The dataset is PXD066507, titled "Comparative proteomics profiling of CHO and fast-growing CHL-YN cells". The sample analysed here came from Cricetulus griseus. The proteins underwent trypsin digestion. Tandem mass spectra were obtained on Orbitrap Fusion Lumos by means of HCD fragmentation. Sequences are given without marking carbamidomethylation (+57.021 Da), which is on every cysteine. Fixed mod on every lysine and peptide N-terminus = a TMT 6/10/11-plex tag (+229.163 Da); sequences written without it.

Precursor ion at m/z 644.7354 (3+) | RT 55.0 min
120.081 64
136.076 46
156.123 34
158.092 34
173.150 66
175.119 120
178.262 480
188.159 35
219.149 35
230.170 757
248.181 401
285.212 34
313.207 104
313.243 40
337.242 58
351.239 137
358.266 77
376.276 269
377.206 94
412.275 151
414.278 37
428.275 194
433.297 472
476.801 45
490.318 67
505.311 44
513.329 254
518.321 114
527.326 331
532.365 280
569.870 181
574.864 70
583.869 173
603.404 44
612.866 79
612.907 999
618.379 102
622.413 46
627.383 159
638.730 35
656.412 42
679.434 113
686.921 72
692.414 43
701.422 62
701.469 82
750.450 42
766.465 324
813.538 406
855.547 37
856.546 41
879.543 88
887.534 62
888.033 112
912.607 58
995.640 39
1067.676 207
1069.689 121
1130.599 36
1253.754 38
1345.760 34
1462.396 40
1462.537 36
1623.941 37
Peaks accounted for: 376.276 y1 +K; 433.297 y2 +G; 532.365 y3 +V; 679.434 y4 +F; 766.465 y5 +S; 879.543 y6 +L; 1345.760 y12; 701.469 b3 +KGG; 351.239 b3^2; 855.547 b5 +PG; 428.275 b5^2; 476.801 b6^2 +P; 527.326 b7^2 +T; 583.869 b8^2 +L; 1253.754 b9 +S; 627.383 b9^2; 750.450 b11^2 +FV; 358.266 y1-H2O; 518.321 b7-H2O^2; 574.864 b8-H2O^2; 618.379 b9-H2O^2; 638.730 p-H2O^3; 120.081 immonium F; 230.170 tag ion
Assignment: KGGPGPTLSFVGK [99%]
Molecular formula: C81[13C]12H153N18[15N]3O22 | Calculated mass: 1931.1813 Da | Explained intensity: 45% | Observed mass: 1931.184 Da | Residues the ladder does not order: P4-G5